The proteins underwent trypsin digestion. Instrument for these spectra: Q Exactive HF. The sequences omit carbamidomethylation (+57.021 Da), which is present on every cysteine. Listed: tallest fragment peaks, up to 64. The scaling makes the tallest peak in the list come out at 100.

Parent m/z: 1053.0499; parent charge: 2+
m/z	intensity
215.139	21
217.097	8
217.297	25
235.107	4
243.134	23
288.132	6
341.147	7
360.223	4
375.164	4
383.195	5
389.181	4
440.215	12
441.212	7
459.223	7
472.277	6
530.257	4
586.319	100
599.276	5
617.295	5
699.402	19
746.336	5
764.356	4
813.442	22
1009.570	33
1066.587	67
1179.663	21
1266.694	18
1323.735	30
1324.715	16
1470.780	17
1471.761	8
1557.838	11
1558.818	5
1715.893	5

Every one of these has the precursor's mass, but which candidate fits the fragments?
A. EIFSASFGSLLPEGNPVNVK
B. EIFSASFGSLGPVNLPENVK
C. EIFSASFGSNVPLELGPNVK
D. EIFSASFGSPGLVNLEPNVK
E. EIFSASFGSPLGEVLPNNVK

B fits best. Ion matches (b and y): 9 for A, 13 for B, 8 for C, 11 for D and 8 for E.

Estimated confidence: 99%
Ions assigned: {"215.139": "a2", "217.097": "int FS-H2O", "235.107": "int FS", "243.134": "b2", "341.147": "int PEN", "360.223": "y3", "440.215": "int PENV", "459.223": "b4-H2O", "530.257": "b5-H2O", "586.319": "y5", "617.295": "b6-H2O", "699.402": "y6", "764.356": "b7-H2O", "813.442": "y7", "1009.570": "y9", "1066.587": "y10", "1179.663": "y11", "1266.694": "y12", "1323.735": "y13", "1470.780": "y14", "1557.838": "y15", "1715.893": "y17"}